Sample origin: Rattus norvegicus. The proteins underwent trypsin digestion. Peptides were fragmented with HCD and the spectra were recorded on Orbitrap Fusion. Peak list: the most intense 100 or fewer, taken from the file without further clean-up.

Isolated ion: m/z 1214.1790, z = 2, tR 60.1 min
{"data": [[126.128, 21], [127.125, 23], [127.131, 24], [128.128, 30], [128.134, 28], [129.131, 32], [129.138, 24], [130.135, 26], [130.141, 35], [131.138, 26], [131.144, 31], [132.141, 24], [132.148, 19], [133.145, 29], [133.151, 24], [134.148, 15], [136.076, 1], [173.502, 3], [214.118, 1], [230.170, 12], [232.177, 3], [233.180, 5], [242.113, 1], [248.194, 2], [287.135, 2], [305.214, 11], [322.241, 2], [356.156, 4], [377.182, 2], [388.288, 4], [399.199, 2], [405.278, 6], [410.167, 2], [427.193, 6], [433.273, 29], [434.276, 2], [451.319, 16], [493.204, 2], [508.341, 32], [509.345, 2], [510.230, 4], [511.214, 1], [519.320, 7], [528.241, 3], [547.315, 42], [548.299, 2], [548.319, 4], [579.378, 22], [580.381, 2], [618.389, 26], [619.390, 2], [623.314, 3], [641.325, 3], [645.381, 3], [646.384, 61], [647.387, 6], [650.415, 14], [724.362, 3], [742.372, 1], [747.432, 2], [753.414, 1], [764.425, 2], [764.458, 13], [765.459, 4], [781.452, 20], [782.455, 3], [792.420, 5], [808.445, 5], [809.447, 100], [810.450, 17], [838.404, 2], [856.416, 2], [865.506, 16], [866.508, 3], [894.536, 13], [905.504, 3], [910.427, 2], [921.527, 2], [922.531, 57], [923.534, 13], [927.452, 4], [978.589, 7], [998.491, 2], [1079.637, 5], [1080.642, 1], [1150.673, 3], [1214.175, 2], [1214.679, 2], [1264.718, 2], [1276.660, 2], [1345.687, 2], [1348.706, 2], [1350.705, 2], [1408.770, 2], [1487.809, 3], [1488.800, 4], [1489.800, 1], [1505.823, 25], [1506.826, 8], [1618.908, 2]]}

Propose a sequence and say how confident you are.
[+304.2071]-QNVYIPGSNATLTNAAGK[+304.2071] (prob. 0.99)

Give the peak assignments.
ion	m/z
b4	809.447
b3	646.384
b5	922.531
b2	547.315
tag reporter	130.141
y2	508.341
tag reporter	129.131
tag reporter	131.144
tag reporter	128.128
b1	433.273
tag reporter	133.145
tag reporter	128.134
tag reporter	130.135
a3	618.389
tag reporter	131.138
y13	1505.823
tag reporter	132.141
tag reporter	133.151
tag reporter	129.138
tag reporter	127.131
tag reporter	127.125
y3	579.378
tag reporter	126.128
a4	781.452
tag reporter	132.148
b4 isotope	810.450
y6	865.506
y1	451.319
tag reporter	134.148
y4	650.415
y5	764.458
a5	894.536
b5 isotope	923.534
intact tag	305.214
y13 isotope	1506.826
y7	978.589
a2	519.320
a1	405.278
b3 isotope	647.387
int PGSNA	427.193
y8	1079.637
b4-NH3	792.420
y13-NH3	1488.800
int PGSN	356.156
b2 isotope	548.319
y5 isotope	765.459
b5-NH3	905.504
int PGSNAT	528.241
y9	1150.673
y13-H2O	1487.809
a4 isotope	782.455
y6 isotope	866.508
int NVY	377.182
y3 isotope	580.381
p^2 isotope	1214.679
b10	1348.706
y14	1618.908
y10	1264.718
y2 isotope	509.345
a3 isotope	619.390
p^2	1214.175
y12	1408.770
int NAT	287.135
y5-NH3	747.432
b1 isotope	434.276
Imm-Y	136.076
int NV	214.118
int PGS	242.113
y13-NH3 isotope	1489.800
y8 isotope	1080.642
y13^2	753.414

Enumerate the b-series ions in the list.
b1, b2, b3, b4, b5 and b10.